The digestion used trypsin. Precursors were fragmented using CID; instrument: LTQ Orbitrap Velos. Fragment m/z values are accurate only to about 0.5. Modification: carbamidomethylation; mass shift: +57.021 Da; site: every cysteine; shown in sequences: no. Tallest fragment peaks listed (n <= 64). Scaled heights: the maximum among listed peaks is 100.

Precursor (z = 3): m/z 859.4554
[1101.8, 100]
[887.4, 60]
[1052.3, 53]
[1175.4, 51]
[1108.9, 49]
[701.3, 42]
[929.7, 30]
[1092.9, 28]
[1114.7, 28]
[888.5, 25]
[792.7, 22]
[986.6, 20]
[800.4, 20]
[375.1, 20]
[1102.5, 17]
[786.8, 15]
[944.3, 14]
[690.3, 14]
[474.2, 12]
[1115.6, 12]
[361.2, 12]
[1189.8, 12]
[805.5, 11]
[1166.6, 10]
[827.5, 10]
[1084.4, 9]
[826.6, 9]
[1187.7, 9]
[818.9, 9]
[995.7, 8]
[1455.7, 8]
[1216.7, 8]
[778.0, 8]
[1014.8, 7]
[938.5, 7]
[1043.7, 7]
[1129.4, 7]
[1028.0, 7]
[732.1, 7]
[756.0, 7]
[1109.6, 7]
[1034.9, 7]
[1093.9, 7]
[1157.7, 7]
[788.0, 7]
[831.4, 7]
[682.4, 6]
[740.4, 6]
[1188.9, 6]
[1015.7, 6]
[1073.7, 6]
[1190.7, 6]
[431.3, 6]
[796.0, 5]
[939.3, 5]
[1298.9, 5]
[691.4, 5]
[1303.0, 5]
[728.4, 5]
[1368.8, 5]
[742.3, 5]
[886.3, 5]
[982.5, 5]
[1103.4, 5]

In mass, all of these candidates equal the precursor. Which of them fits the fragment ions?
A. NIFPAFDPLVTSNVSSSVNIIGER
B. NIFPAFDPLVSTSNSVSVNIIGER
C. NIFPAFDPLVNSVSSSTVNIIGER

It's B: NIFPAFDPLVSTSNSVSVNIIGER. Matched ions (b and y): 16 for A, 19 for B and 14 for C.

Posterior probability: 0.90
Fragment ions: {"y3": 361.2, "y4": 474.2, "y6": 701.3, "y7": 800.4, "y8": 887.4, "y10": 1073.7, "y11": 1187.7, "y14(2+)": 732.1, "y18(2+)": 944.3, "y21(2+)": 1101.8, "y22(2+)": 1175.4, "b3": 375.1, "b6": 690.3, "b7": 805.5, "b10": 1114.7, "b15(2+)": 796.0, "b18(2+)": 938.5, "b19(2+)": 995.7, "b20(2+)": 1052.3, "b21(2+)": 1108.9, "b15-18(2+)": 786.8, "b18-18(2+)": 929.7, "y9 or b19-18(2+)": 986.6, "b6 13C": 691.4, "y8 13C": 888.5, "b10 13C": 1115.6, "y11 13C": 1188.9}